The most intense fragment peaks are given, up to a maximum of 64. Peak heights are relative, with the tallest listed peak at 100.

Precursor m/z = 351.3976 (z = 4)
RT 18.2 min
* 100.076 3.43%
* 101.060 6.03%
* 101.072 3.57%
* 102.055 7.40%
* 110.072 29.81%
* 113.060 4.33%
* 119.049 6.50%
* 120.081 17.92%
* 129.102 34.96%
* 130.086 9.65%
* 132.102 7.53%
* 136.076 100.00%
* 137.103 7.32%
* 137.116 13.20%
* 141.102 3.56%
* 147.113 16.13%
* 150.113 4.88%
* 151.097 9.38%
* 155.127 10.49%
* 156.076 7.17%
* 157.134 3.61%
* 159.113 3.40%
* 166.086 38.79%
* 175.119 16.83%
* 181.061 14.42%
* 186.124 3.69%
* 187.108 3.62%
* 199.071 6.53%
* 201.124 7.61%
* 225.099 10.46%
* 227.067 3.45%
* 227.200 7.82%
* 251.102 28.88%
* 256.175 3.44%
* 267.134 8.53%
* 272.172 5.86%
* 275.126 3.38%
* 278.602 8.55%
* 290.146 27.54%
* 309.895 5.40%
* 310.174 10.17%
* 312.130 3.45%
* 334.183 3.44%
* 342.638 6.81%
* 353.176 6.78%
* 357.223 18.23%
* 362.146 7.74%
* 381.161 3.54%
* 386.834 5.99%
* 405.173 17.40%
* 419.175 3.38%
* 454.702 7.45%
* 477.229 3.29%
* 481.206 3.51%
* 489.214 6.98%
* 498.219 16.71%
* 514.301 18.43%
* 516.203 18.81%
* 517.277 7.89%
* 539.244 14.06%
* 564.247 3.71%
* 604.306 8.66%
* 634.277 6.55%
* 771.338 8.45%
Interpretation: EN[Deamidated]YSHHTQDDR (confidence 98%)
Modified residues: deamidation on N2; Elemental formula: C56H79N19O24; Share of listed intensity explained: 38%; Cleavages seen: 8 of 10; Protein: TATA-binding protein-associated factor 2N (TAF15, Q92804); Protein positions: 154-164; Protein's organism: Homo sapiens; Order not fixed by the main ion series: E1-N2, T7-Q8
Fragment assignments: 101.072: Q immonium, 102.055: a(1), 110.072: H immonium, 136.076: Y immonium, 175.119: y(1), 227.067: b(2)-H2O, 290.146: y(2), 386.834: y(9)+++, 405.173: y(3), 454.702: y(7)++, 489.214: y(8)-H2O++, 498.219: y(8)++, 516.203: y(4)-NH3, 634.277: y(5), 771.338: y(6)

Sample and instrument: The sample is from Homo sapiens. Conditions of this sample: material: prostate tissue, FFPE radical prostatectomy; extract: whole cell protein extract, FASP digest; method: super-SILAC spike-in, SAX fractionation, Q Exactive. Protein cleavage by trypsin. Fragmented using HCD.